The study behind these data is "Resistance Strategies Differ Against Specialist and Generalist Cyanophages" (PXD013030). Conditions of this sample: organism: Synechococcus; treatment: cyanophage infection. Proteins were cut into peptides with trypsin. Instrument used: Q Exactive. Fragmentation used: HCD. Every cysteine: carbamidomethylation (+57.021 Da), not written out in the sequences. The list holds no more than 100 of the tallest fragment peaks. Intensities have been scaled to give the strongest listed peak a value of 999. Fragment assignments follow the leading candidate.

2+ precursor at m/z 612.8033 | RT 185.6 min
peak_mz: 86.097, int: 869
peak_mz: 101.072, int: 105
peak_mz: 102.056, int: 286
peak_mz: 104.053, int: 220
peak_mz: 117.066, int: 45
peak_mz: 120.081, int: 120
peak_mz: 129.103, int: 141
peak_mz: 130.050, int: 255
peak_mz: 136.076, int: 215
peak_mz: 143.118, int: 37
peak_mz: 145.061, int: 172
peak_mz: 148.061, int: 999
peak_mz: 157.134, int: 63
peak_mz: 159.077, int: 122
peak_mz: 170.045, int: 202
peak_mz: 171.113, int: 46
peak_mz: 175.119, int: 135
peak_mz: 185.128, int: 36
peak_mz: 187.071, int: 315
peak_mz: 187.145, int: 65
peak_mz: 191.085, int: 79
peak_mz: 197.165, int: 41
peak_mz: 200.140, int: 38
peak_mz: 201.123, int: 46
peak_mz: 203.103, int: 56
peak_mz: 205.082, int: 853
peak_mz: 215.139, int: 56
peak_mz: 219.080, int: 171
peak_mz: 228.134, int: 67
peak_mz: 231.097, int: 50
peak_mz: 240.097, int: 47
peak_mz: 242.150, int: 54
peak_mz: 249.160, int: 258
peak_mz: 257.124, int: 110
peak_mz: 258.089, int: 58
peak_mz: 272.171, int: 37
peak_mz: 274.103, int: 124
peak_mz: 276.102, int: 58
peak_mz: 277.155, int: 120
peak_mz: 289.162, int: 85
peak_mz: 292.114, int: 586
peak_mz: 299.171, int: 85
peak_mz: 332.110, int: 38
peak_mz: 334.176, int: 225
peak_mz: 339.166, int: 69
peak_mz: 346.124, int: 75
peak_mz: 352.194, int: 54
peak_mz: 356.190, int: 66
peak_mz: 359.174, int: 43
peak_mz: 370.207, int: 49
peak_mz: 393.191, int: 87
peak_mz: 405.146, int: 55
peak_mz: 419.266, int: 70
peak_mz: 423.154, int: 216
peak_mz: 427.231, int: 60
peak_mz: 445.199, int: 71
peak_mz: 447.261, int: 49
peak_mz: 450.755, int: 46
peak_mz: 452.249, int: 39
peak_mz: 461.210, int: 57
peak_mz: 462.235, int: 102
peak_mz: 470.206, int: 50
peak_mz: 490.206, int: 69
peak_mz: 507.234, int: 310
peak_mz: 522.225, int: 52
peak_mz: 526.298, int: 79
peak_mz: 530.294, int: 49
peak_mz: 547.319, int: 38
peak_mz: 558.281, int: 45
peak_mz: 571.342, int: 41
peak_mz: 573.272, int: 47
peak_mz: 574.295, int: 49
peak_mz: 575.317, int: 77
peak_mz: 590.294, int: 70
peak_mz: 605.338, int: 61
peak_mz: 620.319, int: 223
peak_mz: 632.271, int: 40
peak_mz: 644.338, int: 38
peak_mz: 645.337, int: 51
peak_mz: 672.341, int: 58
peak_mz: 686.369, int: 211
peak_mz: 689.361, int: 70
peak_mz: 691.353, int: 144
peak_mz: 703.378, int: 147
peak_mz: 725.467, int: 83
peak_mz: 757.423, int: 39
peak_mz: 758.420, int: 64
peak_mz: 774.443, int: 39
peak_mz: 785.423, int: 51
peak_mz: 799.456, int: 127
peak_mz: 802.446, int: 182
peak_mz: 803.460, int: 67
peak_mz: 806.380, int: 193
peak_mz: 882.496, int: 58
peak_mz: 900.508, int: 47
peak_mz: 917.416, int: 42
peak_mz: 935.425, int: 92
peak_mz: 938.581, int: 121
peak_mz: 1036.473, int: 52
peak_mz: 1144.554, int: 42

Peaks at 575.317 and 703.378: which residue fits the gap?
Observed difference: 128.061. Matching residue: glutamine (Q). Residue mass: 128.059.

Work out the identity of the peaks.
immonium L/I (86.097), immonium Q (101.072), immonium E (102.056), immonium M (104.053), internal-SG-28 (117.066), y1-18 (130.050), immonium Y (136.076), internal-GL-28 (143.118), internal-SG (145.061), y1 (148.061), internal-GL (171.113), y2-18 (187.071), internal-MS-28 (191.085), internal-QV-28 (200.140), y2 (205.082), internal-MS (219.080), internal-QV (228.134), internal-LQ (242.150), a2 (249.160), internal-QQ (257.124), internal-MSG-18 (258.089), y3-18 (274.103), internal-MSG (276.102), b2 (277.155), y3 (292.114), internal-GLQ (299.171), b3 (334.176), internal-QQV (356.190), internal-QVM (359.174), internal-LQQ (370.207), y4-18 (405.146), a4 (419.266), y4 (423.154), internal-GLQQ (427.231), b4 (447.261), internal-YGLQ (462.235), y5 (522.225), b5 (575.317), y6-18 (632.271), b6 (703.378), b7-17 (785.423), b7 (802.446)

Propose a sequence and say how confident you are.
* IYGLQQVMSGE (near certain)